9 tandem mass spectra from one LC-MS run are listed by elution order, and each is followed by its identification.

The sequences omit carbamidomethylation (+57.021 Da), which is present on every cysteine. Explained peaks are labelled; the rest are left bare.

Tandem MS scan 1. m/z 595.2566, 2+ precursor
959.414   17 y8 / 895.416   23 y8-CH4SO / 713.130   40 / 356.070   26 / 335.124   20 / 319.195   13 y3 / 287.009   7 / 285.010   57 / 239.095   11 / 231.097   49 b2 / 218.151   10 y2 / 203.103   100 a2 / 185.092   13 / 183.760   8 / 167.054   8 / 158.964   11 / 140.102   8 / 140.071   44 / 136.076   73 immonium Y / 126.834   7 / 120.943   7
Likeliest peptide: TEYNSEM(ox)TAK
Posterior probability: 90%
Molecular formula: C48H76N12O21S; Monoisotopic mass: 1188.4969 Da; Error: +1.5 ppm

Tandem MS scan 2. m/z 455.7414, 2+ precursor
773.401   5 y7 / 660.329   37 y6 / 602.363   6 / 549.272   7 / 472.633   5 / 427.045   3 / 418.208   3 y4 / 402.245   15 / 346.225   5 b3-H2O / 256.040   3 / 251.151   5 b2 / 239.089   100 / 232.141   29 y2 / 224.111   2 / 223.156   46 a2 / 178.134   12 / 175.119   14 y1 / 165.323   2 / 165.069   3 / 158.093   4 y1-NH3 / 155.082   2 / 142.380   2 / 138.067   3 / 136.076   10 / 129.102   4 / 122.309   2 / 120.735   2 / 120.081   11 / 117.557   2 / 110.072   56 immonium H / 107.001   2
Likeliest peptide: HILEADGR
Posterior probability: 99%
Molecular formula: C38H63N13O13; Monoisotopic mass: 909.4668 Da; Error: +1.6 ppm

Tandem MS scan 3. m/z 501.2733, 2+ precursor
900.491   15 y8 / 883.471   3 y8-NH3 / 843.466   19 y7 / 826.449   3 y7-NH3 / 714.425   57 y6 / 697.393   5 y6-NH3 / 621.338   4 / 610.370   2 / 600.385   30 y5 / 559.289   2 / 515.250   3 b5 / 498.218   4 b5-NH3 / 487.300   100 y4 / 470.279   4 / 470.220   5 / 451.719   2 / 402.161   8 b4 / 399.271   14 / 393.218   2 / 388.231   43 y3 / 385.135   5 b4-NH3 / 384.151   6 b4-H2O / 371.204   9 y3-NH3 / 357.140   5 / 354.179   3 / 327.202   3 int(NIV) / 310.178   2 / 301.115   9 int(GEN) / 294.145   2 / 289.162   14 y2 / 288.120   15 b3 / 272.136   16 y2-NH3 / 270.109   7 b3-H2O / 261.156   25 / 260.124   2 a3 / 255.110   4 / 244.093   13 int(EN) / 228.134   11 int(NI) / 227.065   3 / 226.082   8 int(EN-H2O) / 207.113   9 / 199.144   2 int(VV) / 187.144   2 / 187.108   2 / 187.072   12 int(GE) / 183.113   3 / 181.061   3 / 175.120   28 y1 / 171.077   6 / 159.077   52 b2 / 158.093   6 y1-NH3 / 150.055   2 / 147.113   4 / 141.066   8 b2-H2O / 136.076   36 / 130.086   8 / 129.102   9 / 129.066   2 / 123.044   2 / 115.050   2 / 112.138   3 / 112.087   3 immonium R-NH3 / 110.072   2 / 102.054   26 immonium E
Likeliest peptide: TGENIVVNR
Posterior probability: 99%
Molecular formula: C41H72N14O15; Monoisotopic mass: 1000.5302 Da; Error: +1.9 ppm

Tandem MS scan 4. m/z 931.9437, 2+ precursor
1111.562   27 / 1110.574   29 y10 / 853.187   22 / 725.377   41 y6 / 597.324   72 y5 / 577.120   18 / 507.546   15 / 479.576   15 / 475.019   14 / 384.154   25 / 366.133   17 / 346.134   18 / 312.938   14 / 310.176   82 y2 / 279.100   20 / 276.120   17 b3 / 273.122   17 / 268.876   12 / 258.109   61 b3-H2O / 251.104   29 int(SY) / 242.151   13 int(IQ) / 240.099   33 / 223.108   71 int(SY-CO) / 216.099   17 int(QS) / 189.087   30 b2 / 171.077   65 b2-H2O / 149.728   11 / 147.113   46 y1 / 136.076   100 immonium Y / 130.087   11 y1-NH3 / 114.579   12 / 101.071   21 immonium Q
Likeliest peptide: TSSYDAQSNAIQSTVYK
Posterior probability: 90%
Molecular formula: C79H123N21O31; Monoisotopic mass: 1861.8694 Da; Error: +1.9 ppm

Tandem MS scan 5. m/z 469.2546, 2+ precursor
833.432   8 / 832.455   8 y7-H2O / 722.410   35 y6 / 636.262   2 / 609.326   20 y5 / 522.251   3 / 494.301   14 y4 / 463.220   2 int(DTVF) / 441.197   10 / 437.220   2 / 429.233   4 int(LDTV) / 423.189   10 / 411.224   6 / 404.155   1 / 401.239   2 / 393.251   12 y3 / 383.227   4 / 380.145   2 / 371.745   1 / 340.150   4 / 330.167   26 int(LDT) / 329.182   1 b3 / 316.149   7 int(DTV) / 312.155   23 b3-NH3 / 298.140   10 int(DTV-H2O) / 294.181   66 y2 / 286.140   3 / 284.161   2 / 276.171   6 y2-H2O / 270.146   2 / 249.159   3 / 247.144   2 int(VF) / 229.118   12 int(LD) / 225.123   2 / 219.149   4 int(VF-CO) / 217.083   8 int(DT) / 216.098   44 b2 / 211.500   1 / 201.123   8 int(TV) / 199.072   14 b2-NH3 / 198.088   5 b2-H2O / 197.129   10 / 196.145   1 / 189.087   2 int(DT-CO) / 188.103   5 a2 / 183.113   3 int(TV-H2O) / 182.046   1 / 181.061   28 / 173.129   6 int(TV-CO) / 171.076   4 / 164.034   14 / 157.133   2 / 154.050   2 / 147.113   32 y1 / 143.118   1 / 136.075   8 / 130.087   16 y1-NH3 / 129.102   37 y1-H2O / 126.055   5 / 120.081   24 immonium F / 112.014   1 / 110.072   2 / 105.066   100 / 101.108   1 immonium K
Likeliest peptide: SQLDTVFK
Posterior probability: 99%
Molecular formula: C42H68N10O14; Monoisotopic mass: 936.4916 Da; Error: +3.2 ppm

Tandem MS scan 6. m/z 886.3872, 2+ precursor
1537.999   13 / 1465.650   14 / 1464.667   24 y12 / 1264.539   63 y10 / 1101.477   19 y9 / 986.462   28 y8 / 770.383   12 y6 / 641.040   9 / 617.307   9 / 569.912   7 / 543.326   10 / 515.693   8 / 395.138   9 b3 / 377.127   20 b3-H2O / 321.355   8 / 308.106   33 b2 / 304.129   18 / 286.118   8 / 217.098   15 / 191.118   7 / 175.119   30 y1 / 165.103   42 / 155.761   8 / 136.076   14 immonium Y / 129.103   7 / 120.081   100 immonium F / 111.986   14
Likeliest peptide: FCSIYDSEGYFVER
Posterior probability: 99%
Molecular formula: C80H110N18O26S; Monoisotopic mass: 1770.7559 Da; Error: +2.2 ppm

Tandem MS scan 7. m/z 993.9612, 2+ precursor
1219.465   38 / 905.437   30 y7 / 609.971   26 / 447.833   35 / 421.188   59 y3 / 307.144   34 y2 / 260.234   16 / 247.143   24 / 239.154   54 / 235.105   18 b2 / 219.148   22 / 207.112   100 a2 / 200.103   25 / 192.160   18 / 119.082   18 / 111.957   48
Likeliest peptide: SFTQNEFEVLEIENCK
Posterior probability: 90%
Molecular formula: C86H131N21O31S; Monoisotopic mass: 1985.9041 Da; Error: +1.9 ppm

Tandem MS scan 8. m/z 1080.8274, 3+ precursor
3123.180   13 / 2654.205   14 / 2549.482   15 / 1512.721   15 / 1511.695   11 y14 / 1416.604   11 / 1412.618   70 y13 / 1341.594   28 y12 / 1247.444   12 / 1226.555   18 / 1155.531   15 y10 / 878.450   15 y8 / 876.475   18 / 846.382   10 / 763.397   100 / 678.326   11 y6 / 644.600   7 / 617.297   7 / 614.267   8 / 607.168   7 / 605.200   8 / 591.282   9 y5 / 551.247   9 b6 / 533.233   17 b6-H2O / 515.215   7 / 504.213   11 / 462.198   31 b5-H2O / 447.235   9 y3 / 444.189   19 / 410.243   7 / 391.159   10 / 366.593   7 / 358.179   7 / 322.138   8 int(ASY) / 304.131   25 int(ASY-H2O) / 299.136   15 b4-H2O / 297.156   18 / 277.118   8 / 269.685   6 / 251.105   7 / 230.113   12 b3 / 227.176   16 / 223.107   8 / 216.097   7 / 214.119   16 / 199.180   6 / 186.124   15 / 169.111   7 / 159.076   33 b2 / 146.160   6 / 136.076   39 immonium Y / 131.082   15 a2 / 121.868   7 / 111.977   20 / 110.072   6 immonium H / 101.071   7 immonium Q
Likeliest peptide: SAASYAVYTGSDEDLQAVADAYNSLSGSHYK
Posterior probability: 90%
Molecular formula: C140H206N36O53; Monoisotopic mass: 3239.4531 Da; Error: +2.2 ppm

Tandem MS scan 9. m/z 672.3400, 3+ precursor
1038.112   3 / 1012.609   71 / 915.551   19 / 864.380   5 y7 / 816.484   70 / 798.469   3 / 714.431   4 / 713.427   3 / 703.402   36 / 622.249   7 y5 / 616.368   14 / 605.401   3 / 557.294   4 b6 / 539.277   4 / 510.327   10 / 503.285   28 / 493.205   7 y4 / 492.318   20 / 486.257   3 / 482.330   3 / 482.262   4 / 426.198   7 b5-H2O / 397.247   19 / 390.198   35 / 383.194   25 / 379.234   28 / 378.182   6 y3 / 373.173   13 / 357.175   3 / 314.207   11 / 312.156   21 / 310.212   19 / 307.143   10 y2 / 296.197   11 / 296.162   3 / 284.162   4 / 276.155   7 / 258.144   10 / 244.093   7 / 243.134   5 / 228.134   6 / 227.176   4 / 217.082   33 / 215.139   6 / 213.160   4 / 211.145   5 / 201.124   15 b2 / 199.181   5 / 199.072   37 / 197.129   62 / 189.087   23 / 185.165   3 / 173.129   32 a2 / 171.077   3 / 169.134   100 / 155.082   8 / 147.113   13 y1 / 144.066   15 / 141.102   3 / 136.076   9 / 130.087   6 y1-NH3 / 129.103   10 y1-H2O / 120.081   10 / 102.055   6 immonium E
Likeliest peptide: TVDAGIPGIDVIEIEDACK
Posterior probability: 90%
Molecular formula: C86H143N21O32S; Monoisotopic mass: 2013.9929 Da; Error: +2.6 ppm
Likely interfering peptide: DTLPVLSIINEK (2+, m/z 671.39): b2 217.082, y2 276.155, y3 390.198, y4 503.285, y5 616.368, y6 703.402, y7 816.484, y8 915.551, y9 1012.609

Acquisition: Conditions of this sample: organism: Treponema pedis; material: cell pellet. Protease: trypsin. Source instrument: Q Exactive.